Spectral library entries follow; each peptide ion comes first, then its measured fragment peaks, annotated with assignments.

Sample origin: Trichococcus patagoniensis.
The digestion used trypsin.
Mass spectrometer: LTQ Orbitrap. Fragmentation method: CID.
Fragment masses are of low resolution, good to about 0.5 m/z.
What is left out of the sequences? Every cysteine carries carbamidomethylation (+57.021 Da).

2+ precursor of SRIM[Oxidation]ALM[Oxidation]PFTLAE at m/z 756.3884
-----
219.1, 136
332.2, 273 (y3)
432.8, 227
433.4, 166
451.3, 143
479.1, 186
502.1, 153
504.1, 552 (b4)
530.2, 203
575.2, 514 (b5)
581.5, 492
585.3, 214
590.7, 1250 (b10^2+)
594.7, 146
606.3, 212
609.2, 334
624.2, 539
624.9, 136
626.1, 624
638.4, 3508 (b11-H2O^2+)
639.4, 351
647.2, 4895 (b11^2+)
649.1, 135
650.9, 1100
659.3, 215 (y6-H2O)
668.9, 935
673.7, 1875 (b12-H2O^2+)
677.2, 3879 (y6)
682.7, 9999 (b12^2+)
683.4, 850
684.2, 202
688.2, 2529 (b6)
690.8, 189
715.2, 406
720.7, 208
724.1, 280
728.2, 258
733.0, 196
734.3, 323
738.3, 776
739.2, 285
747.2, 650 (precursor-H2O^2+)
748.1, 235
771.5, 198
777.3, 159
824.2, 1737 (y7)
835.2, 8197 (b7)
836.3, 151 (b7 iso1)
926.2, 148
934.0, 207
937.3, 231 (y8)
977.6, 134
1007.9, 691
1008.5, 272
1015.5, 151
1021.7, 221
1033.4, 383
1079.4, 1869 (b9)
1119.7, 195
1180.3, 2656 (b10)
1181.0, 141
1267.6, 223
1268.4, 164
1293.4, 1507 (b11)
-----
P(correct): 0.99